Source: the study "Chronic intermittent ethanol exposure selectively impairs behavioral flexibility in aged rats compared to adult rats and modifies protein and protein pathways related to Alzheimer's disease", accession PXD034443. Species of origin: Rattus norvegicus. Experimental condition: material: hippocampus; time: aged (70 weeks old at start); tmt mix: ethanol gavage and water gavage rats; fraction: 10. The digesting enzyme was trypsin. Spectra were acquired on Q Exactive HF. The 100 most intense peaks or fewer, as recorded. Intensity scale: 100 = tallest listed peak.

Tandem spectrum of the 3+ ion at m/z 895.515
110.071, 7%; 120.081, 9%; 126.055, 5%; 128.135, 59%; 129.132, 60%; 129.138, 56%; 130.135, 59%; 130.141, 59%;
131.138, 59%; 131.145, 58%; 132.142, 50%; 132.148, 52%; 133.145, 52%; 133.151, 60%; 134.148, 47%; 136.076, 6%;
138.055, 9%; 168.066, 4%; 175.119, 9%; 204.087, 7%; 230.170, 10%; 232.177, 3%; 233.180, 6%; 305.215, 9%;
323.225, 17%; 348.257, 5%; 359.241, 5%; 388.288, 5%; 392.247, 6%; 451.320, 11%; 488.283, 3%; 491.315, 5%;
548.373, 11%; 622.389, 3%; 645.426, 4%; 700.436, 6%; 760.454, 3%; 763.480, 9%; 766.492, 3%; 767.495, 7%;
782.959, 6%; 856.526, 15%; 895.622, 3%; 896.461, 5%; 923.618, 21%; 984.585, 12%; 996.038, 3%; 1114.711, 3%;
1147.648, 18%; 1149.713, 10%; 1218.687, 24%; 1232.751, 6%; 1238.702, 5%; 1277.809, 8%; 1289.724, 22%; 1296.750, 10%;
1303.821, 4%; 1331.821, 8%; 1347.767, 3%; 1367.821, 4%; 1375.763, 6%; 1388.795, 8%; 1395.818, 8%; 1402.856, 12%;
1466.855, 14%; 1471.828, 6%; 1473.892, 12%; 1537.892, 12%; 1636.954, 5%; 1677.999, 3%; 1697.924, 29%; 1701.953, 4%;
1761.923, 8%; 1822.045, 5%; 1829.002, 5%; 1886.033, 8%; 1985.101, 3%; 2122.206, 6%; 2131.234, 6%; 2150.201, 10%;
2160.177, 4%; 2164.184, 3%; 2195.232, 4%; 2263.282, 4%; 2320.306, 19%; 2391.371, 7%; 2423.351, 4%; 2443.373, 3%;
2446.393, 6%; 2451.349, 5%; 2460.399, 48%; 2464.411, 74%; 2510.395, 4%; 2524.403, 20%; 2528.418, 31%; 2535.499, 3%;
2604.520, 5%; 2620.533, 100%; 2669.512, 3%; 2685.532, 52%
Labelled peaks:
tag reporter: 128.135
tag reporter: 129.132
tag reporter: 129.138
tag reporter: 130.135
tag reporter: 130.141
tag reporter: 131.138
tag reporter: 131.145
tag reporter: 132.142
tag reporter: 132.148
tag reporter: 133.145
tag reporter: 133.151
tag reporter: 134.148
imm. Y: 136.076
y1: 175.119
whole tag: 305.215
y3: 359.241
b1: 392.247
y4: 488.283
b2: 491.315
y6: 700.436
y8: 856.526
b3: 923.618
y9: 984.585
y10: 1147.648
b5: 1149.713
y11: 1218.687
b6-CH4SO: 1232.751
y12: 1289.724
b6: 1296.750
b7-CH4SO: 1331.821
a7: 1367.821
y13: 1388.795
b7: 1395.818
b8-CH4SO: 1402.856
b8: 1466.855
y14-CH4SO: 1471.828
b9-CH4SO: 1473.892
b9: 1537.892
b10-CH4SO: 1636.954
y16-CH4SO: 1697.924
y16: 1761.923
b12-CH4SO: 1822.045
b11: 1829.002
b12: 1886.033
b13: 1985.101
Sequence: (+304.21)-SVK(+304.21)PEM(+15.99)VAAYQGVLVELAR
Probability: 98%
Elemental formula: C108[13C]14H204N26[15N]4O34S | Cleavages seen: 15 of 18 | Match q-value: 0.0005 | Protein match: Neurochondrin (Ncdn, O35095) | Observed mass: 2683.523 Da | Specificity: one end was not made by the enzyme